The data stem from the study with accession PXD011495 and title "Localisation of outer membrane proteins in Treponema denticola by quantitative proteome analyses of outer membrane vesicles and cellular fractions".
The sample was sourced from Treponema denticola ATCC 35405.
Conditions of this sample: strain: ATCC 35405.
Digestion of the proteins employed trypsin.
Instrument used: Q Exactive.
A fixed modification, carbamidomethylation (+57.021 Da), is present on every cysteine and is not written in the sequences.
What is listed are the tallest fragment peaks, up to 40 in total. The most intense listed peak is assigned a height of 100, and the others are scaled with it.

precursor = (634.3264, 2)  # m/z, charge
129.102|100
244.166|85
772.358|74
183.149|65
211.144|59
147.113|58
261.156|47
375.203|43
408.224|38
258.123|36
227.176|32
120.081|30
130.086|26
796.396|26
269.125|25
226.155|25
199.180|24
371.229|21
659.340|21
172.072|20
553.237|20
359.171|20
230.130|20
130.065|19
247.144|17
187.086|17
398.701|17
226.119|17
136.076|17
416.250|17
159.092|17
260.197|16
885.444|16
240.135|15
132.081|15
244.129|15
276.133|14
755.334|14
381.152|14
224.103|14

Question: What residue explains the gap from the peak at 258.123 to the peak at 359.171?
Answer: The step is 101.048; threonine (T) has residue mass 101.048 and matches it.

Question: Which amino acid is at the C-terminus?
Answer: Lysine [K].

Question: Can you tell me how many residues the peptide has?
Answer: Number of residues: 12.

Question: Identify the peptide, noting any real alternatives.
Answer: AWTIHAGDTAPK
Match probability: 99%

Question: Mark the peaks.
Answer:
* 147.113 = y1
* 244.166 = y2
* 416.250 = y4
* 659.340 = y7
* 796.396 = y8
* 398.701 = y8^2
* 258.123 = b2
* 359.171 = b3
* 129.102 = y1-H2O
* 130.086 = y1-NH3
* 226.155 = y2-H2O
* 230.130 = a2
* 381.152 = int(HAGD)
* 159.092 = immonium W

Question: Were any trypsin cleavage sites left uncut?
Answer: The peptide contains none.

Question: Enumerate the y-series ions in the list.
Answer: y1, y2, y4, y7 and y8.

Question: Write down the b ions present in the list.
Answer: b2 and b3.

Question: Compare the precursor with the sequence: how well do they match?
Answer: A theoretical m/z of 634.3251 puts the error at +2.0 ppm.